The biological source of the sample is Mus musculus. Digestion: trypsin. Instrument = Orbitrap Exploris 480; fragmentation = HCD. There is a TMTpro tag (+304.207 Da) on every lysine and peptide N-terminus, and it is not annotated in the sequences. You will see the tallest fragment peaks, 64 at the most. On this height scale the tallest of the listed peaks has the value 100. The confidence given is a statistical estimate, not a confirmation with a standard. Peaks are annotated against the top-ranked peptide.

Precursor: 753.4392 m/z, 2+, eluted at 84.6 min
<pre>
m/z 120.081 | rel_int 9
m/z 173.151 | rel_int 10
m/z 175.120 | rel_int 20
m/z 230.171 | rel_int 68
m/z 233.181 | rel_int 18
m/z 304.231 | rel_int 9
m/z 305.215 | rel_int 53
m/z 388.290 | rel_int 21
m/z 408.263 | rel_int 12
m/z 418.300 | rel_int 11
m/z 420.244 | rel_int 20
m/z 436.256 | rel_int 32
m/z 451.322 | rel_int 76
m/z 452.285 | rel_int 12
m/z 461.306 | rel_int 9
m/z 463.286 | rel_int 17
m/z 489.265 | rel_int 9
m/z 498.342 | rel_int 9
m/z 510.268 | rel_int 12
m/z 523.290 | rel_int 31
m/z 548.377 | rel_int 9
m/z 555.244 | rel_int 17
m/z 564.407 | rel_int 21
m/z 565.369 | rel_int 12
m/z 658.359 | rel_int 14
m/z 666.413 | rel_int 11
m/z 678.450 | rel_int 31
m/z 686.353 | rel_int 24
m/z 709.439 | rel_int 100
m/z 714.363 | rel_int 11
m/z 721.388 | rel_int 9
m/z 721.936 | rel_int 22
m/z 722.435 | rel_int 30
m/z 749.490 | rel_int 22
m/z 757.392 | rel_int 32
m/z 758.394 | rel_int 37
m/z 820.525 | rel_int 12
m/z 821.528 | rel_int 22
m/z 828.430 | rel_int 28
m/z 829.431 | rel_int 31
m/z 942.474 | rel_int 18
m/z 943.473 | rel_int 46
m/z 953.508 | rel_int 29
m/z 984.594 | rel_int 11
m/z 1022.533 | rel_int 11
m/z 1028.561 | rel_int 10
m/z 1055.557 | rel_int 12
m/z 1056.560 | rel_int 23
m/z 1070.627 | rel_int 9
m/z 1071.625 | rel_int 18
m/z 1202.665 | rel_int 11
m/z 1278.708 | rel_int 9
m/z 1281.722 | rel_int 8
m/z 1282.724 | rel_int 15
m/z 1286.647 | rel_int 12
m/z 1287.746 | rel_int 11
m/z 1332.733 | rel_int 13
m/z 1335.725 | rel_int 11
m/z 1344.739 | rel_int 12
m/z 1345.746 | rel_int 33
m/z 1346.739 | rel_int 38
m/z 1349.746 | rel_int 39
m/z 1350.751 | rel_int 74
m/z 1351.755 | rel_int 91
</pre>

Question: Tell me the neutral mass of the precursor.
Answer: 1504.864 Da, the result of (m/z minus 1.00728) times 2.

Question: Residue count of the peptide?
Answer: It has 8 residues.

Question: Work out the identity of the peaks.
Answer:
y1 +K: 451.322
y2 +L: 564.407
y3 +N: 678.450
y4 +A: 749.490
y5 +A: 820.525
y7 +SY: 1070.627
b1 +M: 436.256
b2 +S: 523.290
b3 +Y: 686.353
b4 +A: 757.392
b5 +A: 828.430
b6 +N: 942.474
b7 +L: 1055.557
a1: 408.263
a3: 658.359
tag ion: 305.215

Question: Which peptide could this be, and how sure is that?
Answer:
- MSYAANLK: near certain

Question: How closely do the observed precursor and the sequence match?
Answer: The m/z calculates to 753.4357, so the error is +4.6 ppm.

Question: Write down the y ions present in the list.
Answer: y1, y2, y3, y4, y5 and y7.

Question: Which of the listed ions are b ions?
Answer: b1, b2, b3, b4, b5, b6 and b7.